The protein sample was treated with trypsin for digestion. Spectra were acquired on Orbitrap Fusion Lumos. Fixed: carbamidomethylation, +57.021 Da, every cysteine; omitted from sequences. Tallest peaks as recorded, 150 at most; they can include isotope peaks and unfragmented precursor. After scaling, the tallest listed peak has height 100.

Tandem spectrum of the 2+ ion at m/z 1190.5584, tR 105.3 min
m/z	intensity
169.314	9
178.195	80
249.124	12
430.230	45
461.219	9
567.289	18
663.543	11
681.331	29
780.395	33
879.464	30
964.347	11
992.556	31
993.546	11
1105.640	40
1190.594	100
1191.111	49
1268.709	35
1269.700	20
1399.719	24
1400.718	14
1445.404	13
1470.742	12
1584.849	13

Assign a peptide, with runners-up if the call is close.
STFTDEDNAMYLLVVNHPDAK
P(correct): 0.99
Next best: n/a

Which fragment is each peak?
249.124,internal TF
430.230,y4
567.289,y5
681.331,y6
780.395,y7
879.464,y8
964.347,b9-NH3
992.556,y9
1105.640,y10
1268.709,y11
1399.719,y12
1400.718,y12 M+1
1584.849,y14

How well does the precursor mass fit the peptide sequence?
Compared with the calculated m/z (1190.5599), the error amounts to -1.3 ppm.

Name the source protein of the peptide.
Serum paraoxonase/arylesterase 1 (PON1, P27169), residues 118 to 138.